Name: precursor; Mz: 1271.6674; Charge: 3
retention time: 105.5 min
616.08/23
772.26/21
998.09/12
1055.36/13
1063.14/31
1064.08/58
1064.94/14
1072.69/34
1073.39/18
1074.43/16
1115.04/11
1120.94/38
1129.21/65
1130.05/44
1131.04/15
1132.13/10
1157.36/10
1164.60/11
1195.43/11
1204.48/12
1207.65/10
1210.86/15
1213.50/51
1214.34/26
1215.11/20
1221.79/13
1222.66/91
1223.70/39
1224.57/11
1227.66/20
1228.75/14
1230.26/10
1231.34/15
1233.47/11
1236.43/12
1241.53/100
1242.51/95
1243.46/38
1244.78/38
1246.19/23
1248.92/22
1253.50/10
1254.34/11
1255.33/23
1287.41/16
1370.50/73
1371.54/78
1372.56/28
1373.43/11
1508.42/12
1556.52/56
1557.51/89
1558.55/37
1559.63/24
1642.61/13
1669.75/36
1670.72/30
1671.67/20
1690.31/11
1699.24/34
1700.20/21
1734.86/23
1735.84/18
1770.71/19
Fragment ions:
y12+ 1241.53
y13+ +E 1370.50
y14+ +W 1556.52
y15+ +L 1669.75
b7+ 772.26
b11+ 1230.26
b20++ 1072.69
b21++ +L 1129.21
b30++ 1642.61
b31++ +L 1699.24
b32++ +A 1734.86
y12+ 13C 1242.51
y13+ 13C 1371.54
y15+ 13C 1670.72
Rank 1: RPASNMDPYVVTALLAETTILWEPTLEAEALAAQK
Posterior probability: 0.90
Elemental formula: C171H274N42O54S; Monoisotopic mass: 3811.9706 Da; Explained intensity: 36%; Bonds covered: 9 of 34; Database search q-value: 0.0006; Precursor neutral mass: 3811.980 Da; Order taken from the database: R1-D7, P8-V11, T12-I20, P24-A30, A33-K35

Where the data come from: Digestion enzyme: trypsin. These are CID spectra. MS2 resolution: low (0.5 m/z tolerance).